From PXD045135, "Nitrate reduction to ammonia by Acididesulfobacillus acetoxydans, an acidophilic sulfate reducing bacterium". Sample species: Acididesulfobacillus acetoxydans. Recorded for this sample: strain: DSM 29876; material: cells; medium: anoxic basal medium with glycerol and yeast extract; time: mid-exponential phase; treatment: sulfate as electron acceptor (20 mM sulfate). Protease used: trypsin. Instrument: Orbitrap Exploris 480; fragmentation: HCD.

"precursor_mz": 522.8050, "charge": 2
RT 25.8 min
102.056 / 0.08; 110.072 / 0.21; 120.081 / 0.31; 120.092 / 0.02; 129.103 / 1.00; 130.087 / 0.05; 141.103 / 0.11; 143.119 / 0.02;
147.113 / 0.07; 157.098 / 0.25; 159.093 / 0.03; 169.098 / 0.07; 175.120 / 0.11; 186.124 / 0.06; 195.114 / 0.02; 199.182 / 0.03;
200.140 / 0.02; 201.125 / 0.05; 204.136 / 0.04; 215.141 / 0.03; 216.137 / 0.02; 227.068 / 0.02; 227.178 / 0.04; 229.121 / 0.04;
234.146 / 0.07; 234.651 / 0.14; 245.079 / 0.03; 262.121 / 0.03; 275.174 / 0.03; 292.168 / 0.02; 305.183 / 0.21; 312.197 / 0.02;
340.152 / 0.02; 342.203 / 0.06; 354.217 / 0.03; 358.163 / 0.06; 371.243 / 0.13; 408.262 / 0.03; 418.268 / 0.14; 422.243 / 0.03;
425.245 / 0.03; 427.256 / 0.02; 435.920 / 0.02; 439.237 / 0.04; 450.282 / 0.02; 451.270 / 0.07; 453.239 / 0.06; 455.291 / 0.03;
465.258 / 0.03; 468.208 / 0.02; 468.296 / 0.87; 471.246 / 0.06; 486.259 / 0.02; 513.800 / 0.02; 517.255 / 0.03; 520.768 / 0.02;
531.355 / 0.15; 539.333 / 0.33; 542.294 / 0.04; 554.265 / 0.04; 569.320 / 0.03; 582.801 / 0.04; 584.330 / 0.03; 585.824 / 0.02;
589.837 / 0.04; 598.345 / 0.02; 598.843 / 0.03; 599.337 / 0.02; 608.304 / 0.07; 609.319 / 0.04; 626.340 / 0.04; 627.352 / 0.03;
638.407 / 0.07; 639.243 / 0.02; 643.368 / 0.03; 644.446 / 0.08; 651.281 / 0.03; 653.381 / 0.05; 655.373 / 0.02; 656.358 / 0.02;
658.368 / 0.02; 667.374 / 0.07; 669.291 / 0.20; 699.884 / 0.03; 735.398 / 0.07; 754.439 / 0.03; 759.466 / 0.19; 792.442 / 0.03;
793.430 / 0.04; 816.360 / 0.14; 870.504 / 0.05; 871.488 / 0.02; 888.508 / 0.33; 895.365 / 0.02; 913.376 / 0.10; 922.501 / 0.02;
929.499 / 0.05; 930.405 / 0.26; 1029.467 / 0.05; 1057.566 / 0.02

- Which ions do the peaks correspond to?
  {"immonium E": 102.056, "a2": 129.103, "y1-NH3": 130.087, "y1": 147.113, "b2": 157.098, "y2-H2O": 216.137, "y2": 234.146, "y3": 305.183, "int. EDI-H2O": 340.152, "int. DIL": 342.203, "int. EDI": 358.163, "y4": 418.268, "int. DILI": 455.291, "int. EDIL": 471.246, "precursor-H2O++": 513.800, "y5": 531.355, "y7": 759.466, "y8-H2O": 870.504, "y8-NH3": 871.488, "y8": 888.508}

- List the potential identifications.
  GVEDILIASK
Probability correct: 99%
Looks chimeric with: KYFDDFNVAPPVR, 3+, precursor 523.27. Ions: y1 175.120, b2 292.168, y3 371.243, b3 439.237, y4 468.296, y5 539.333, b4 554.265, b5 669.291, b6 816.360, b7 930.405, b8 1029.467